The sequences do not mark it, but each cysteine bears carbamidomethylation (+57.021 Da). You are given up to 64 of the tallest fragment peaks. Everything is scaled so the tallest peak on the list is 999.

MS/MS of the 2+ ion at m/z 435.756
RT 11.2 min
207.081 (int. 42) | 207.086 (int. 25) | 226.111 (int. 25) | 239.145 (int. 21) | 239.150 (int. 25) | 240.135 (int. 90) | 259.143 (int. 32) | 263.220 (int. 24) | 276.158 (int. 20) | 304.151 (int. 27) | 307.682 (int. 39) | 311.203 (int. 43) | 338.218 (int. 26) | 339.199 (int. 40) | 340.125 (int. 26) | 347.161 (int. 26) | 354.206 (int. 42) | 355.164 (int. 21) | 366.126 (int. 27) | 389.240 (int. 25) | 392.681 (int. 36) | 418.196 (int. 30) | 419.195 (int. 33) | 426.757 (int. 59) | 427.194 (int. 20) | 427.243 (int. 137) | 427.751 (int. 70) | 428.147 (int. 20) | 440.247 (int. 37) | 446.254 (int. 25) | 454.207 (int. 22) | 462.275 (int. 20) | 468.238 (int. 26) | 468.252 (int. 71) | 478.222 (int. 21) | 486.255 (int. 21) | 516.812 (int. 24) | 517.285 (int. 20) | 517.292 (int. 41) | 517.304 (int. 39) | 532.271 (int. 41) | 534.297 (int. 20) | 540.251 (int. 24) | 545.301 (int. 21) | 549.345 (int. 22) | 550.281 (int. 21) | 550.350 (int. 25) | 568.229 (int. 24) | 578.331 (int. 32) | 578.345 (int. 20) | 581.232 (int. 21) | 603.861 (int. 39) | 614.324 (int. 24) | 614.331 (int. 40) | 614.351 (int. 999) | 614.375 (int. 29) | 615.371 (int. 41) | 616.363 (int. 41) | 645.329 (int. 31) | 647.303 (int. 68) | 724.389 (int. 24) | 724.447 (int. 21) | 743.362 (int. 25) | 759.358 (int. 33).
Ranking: {"QKPGAIEK": 0.95}
Molecular formula: C38H67N11O12 | Bond coverage: 5 of 7 | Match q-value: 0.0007 | Protein match: BAR domain-containing protein (NEF87_003839, A0ABY6HYC5) | Species: Candidatus Lokiarchaeum | Neutral mass: 869.497 Da
Ions assigned: 276.16 [y2] | 389.24 [y3] | 517.30 [y5] | 614.35 [y6] | 307.68 [y6²⁺] | 724.39 [b7] | 724.45 [y7-H2O] | 239.15 [b2-H2O] | 240.14 [b2-NH3] | 578.33 [b6-NH3] | 426.76 [parent-H2O²⁺] | 427.24 [parent-NH3²⁺]

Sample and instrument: The sample was prepared from Candidatus Lokiarchaeum ossiferum. Conditions of this sample: material: formaldehyde-crosslinked cell lysate; treatment: anti-Lokiactin antibody pull-down; extract: immunoprecipitation, on-bead digest. The digestion used trypsin. The instrument was timsTOF HT.